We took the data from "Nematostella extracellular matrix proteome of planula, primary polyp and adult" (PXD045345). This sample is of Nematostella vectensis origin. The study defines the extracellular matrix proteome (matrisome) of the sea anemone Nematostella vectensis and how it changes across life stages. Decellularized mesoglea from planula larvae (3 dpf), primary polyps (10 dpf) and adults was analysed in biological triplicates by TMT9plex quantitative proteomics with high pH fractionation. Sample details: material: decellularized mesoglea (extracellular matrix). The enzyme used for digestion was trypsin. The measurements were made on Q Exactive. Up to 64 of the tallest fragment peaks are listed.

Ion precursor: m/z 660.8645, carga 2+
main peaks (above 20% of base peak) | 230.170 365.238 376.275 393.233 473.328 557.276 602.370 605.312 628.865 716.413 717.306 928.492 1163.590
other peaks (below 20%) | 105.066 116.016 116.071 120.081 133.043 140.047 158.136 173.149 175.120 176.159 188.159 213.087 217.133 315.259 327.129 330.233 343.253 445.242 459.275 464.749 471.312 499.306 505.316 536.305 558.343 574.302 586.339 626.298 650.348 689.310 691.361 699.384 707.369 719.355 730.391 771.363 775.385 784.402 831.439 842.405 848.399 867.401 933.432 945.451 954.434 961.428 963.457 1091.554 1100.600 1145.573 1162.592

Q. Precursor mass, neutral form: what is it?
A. 1319.714 Da, found by subtracting 1.00728 from the m/z and multiplying the difference by 2.

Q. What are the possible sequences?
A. (tmt)-YPDNPEK(tmt) [confident]

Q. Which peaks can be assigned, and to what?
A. y1 376.275; y2 505.316; y3 602.370; y4 716.413; y5 831.439; y6 928.492; y6^2+ 464.749; b1 393.233; b3 605.312; b4 719.355; b6 945.451; y4-NH3 699.384; a1 365.238; a4 691.361; internal PDN 327.129; intact tag 230.170